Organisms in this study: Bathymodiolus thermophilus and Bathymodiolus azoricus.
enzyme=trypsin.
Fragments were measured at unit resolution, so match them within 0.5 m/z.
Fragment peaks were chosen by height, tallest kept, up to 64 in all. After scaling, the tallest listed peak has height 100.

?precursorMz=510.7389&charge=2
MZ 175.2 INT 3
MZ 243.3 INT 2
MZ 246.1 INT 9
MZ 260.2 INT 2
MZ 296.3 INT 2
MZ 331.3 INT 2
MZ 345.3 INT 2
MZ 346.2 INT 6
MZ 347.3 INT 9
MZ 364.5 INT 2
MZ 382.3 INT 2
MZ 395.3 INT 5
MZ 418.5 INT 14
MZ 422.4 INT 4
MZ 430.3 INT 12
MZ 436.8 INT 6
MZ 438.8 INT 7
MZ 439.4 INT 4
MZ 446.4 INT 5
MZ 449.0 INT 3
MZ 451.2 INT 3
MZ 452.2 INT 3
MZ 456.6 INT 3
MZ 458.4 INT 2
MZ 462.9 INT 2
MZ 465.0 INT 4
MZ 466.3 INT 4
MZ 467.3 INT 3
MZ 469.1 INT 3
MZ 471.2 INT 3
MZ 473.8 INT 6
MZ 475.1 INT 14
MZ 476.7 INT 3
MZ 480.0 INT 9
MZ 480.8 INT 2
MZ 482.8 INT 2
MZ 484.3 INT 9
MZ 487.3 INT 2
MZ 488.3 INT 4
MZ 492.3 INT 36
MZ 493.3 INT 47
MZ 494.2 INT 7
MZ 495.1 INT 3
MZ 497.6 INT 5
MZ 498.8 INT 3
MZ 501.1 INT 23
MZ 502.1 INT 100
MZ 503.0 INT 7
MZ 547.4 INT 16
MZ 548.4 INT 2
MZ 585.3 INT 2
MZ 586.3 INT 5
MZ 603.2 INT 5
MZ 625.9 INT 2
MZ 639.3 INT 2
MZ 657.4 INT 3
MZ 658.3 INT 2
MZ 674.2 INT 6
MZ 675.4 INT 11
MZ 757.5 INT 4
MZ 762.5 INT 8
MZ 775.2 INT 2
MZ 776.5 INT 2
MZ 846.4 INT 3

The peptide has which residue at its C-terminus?
R, arginine.

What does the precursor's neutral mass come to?
By the relation M = (m/z − 1.00728) × 2, M is 1019.463 Da.

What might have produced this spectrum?
GSNSQEATAR
Match confidence: 99%

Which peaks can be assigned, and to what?
y1+ at 175.2, y2+ at 246.1, b4+ at 346.2, y3+ at 347.3, y4+ at 418.5, precursor-H2O++ at 502.1, y5+ at 547.4, y5+ M+1 at 548.4, b6-H2O+ at 585.3, b6-NH3+ at 586.3, b6+ at 603.2, y6+ at 675.4, b8-H2O+ at 757.5, y7+ at 762.5, b9+ at 846.4

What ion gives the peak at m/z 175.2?
The peak at m/z 175.2 is y1+: the last residue (R), charge 1+.

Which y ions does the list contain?
y1, y2, y3, y4, y5, y6 and y7.

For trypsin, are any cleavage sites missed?
It has none.